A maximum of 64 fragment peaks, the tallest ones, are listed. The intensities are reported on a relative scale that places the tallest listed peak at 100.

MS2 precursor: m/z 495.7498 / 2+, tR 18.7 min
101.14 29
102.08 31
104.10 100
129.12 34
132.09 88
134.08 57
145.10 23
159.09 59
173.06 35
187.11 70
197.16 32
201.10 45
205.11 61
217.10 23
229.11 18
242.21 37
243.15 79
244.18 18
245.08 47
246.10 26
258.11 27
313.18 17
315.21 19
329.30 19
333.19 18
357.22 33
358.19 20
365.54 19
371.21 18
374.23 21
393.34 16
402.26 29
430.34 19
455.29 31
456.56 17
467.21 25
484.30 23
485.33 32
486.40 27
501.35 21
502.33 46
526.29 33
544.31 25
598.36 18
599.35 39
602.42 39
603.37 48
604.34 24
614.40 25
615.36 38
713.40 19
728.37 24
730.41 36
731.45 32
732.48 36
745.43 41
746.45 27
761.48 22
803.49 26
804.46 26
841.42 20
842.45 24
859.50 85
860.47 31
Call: MNKQIDEI
How sure: confident
Modifications: none
Calculated mass: 989.4852 Da
Cleavages seen: 7 of 7
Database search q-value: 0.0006
From protein: Gamma-glutamyl phosphate reductase (proA, B8I6T0)
Organism: Ruminiclostridium cellulolyticum
Residues whose order the peaks leave open: none
Annotation:
y1	132.09
y7	859.50
b4	502.33
y6	745.43
b5	615.36
b6	730.41
b3-NH3	357.22
y7 isotope	860.47
b2	246.10
b7-NH3 or y7-NH3	842.45
b4-H2O	484.30
b3	374.23
b7-H2O	841.42
y7 2+ or b7 2+	430.34
b6-NH3	713.40
b2-NH3	229.11
b5-NH3	598.36

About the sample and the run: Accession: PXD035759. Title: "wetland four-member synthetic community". Protease used: trypsin. Acquisition details: instrument LTQ Orbitrap Elite, fragmentation HCD. The fragment scans are low resolution (about ±0.5 m/z).